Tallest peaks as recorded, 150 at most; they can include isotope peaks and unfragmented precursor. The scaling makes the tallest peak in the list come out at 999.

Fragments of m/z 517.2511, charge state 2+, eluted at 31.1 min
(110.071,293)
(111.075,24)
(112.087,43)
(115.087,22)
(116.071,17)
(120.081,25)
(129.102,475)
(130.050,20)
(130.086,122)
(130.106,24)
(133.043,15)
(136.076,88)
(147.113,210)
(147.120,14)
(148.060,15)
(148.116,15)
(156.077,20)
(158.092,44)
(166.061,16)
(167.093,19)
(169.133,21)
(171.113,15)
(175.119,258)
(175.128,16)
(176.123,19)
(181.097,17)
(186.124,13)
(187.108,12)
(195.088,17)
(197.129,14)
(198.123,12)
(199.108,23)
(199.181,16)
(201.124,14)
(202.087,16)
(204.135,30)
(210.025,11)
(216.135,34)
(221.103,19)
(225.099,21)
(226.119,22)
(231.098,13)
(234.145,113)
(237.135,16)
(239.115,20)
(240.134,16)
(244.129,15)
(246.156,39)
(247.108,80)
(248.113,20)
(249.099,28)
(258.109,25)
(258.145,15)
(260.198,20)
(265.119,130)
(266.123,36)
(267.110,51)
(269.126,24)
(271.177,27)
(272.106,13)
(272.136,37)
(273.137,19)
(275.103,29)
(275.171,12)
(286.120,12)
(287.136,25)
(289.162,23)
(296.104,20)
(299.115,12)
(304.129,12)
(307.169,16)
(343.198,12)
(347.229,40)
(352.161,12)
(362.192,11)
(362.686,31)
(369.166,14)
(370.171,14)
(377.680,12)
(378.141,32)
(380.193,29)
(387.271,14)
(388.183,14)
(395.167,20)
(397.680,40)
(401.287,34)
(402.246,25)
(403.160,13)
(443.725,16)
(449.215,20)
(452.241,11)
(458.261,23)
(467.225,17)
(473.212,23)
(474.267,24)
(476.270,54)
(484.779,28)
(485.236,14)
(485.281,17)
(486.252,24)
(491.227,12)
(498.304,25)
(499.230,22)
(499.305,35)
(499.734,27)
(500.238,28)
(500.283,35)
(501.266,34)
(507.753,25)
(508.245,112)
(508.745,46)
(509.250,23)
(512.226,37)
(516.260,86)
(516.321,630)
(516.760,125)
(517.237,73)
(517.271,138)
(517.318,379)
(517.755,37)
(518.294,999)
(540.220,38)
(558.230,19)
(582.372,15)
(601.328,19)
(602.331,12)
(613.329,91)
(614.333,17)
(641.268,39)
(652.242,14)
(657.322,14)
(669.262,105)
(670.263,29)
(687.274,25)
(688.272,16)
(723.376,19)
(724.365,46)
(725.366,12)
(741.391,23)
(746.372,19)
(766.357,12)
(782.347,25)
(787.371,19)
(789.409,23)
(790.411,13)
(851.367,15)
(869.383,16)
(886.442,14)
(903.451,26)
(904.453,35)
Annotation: imm H (110.07), imm H isotope (111.08), y1-H2O (129.10), y1-NH3 (130.09), y1-H2O isotope (130.11), imm Y (136.08), y1 (147.11), y1 isotope (148.12), internal IS (201.12), y2-H2O (216.14), y2 (234.15), internal HE-CO (239.12), internal HE-H2O (249.10), a2 (265.12), internal QH (266.12), internal HE (267.11), b2-H2O (275.10), y5²⁺ (307.17), y3 (347.23), y6-H2O²⁺ (362.19), y6-NH3²⁺ (362.69), internal HEI (380.19), internal QHE (395.17), b3-H2O (403.16), y7-H2O²⁺ (443.73), y4-H2O (458.26), internal HEIS (467.23), y4 (476.27), parent-H2O²⁺ (508.25), parent-H2O²⁺ isotope (508.75), parent-H2O²⁺ 2nd isotope (509.25), b4-H2O (540.22), b4 (558.23), y5 (613.33), y5 isotope (614.33), b5-H2O (669.26), b5-H2O isotope (670.26), b5 (687.27), b5 isotope (688.27), y6-H2O (723.38), y6-NH3 (724.37), y6-NH3 isotope (725.37), y6 (741.39), b6-H2O (782.35), b7-H2O (869.38), y7-H2O (886.44), y7 (904.45)
Call: EYQHEISK (prob. 99%)
Calculated monoisotopic mass: 1032.4876 Da
Error: +0.0 ppm
Share of listed intensity explained: 36%
Bonds covered: 7 of 7
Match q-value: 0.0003
Neutral mass: 1032.488 Da
Order not shown by the fragments: none

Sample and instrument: Digestion was done with trypsin. Spectra from Orbitrap Exploris 480, fragmentation method HCD.